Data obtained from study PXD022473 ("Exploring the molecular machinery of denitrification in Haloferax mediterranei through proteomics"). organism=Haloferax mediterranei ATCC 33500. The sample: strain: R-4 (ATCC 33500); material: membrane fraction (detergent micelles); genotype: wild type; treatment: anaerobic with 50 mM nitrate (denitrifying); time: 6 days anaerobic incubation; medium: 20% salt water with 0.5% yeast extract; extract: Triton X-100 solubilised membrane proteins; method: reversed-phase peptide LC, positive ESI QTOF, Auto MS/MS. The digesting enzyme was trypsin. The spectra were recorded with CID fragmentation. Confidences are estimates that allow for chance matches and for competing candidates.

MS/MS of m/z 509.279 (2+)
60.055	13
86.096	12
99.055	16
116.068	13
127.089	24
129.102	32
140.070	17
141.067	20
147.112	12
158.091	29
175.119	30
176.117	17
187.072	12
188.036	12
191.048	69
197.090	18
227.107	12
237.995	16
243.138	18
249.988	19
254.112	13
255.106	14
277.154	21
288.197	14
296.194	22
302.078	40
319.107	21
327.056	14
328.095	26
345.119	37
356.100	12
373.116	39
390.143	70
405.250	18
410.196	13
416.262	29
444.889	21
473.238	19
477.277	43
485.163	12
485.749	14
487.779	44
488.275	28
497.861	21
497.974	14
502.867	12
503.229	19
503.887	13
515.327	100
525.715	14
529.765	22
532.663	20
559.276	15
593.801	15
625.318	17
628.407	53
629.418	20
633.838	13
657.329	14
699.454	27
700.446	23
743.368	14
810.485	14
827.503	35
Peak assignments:
ion	m/z
y1 +R	175.119
y2 +L	288.197
y3 +Q	416.262
y4 +V	515.327
y5 +I	628.407
y6 +A	699.454
y7 +Q	827.503
b1 +(+43.01)-M(+15.99)	191.048
b2 +Q	319.107
b3 +A	390.143
b4 +I	503.229
y1-NH3	158.091
y7-NH3	810.485
b2-CH4SO	255.106
b2-NH3	302.078
b3-NH3	373.116
precursor-CH4SO 2+	477.277
Imm-L/I	86.096
Ranking: {"(+43.01)-M(+15.99)QAIVQLR": "90%"}
Modified residues: carbamylation on the N-terminus and oxidation on M1
Elemental formula: C42H76N14O13S
Intensity explained: 44%
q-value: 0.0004
Protein: Large ribosomal subunit protein uL30 (rpl30P, I3R7N8)
Organism: Haloferax mediterranei
Precursor neutral mass: 1016.543 Da
Residues the ladder does not order: none